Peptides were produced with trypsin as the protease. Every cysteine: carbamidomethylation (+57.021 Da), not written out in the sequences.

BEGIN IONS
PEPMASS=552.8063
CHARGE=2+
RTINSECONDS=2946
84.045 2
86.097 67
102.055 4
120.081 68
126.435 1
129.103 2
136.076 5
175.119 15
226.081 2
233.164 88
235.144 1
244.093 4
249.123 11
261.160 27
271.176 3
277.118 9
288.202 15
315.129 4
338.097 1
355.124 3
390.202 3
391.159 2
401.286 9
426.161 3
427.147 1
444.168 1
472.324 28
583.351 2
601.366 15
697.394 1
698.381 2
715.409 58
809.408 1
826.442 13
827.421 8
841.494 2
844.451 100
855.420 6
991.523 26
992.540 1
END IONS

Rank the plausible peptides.
LFENEAILR - 0.99

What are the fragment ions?
175.12 is y1 | 288.20 is y2 | 401.29 is y3 | 472.32 is y4 | 601.37 is y5 | 715.41 is y6 | 844.45 is y7 | 991.52 is y8 | 261.16 is b2 | 390.20 is b3 | 271.18 is y2-NH3 | 583.35 is y5-H2O | 697.39 is y6-H2O | 698.38 is y6-NH3 | 826.44 is y7-H2O | 827.42 is y7-NH3 | 233.16 is a2 | 226.08 is internal EN-H2O | 244.09 is internal EN | 249.12 is internal FE-CO | 277.12 is internal FE | 315.13 is internal NEA | 391.16 is internal FEN | 84.05 is E-H2O immonium | 86.10 is L/I immonium | 102.06 is E immonium | 120.08 is F immonium

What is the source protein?
Uncharacterized protein (SMACR_04869, A0A8S9A0G9), residues 141 to 149.

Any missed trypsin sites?
Count: 0.